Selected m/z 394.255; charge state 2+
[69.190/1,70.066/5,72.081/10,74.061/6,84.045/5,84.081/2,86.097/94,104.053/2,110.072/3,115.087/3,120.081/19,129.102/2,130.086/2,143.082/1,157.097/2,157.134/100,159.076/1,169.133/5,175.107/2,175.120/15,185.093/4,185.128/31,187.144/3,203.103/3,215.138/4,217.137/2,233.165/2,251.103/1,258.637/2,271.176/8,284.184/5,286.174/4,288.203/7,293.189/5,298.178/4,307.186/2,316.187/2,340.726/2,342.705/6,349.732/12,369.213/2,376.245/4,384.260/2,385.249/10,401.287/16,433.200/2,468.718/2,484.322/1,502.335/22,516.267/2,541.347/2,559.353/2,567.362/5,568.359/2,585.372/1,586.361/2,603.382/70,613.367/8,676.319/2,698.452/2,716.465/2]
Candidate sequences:
  ALTTLIR | 99%
PTMs: none | Chemical formula: C35H66N10O10 | Calculated mass: 786.4963 Da | Precursor neutral mass: 786.495 Da
Annotated peaks: immonium T = 74.061, immonium L/I = 86.097, a2 = 157.134, int(TT-CO) = 175.107, y1 = 175.120, int(TT-H2O) = 185.093, b2 = 185.128, int(LT-CO) = 187.144, int(TT) = 203.103, int(LT) = 215.138, y2-NH3 = 271.176, b3 = 286.174, y2 = 288.203, y5-H2O^2 = 293.189, int(LTT-H2O) = 298.178, int(LTT) = 316.187, y6-H2O^2 = 349.732, b4-H2O = 369.213, y3-NH3 = 384.260, precursor-H2O^2 = 385.249, y3 = 401.287, y4-H2O = 484.322, y4 = 502.335, y5-H2O = 585.372, y5-NH3 = 586.361, y5 = 603.382, y6-H2O = 698.452, y6 = 716.465

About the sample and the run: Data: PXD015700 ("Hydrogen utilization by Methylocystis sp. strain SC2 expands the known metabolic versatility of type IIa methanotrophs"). The sample was sourced from Methylocystis hydrogenophila. Sample details: strain: SC2; material: cells. Protein digestion was performed with trypsin. Recorded on Q Exactive.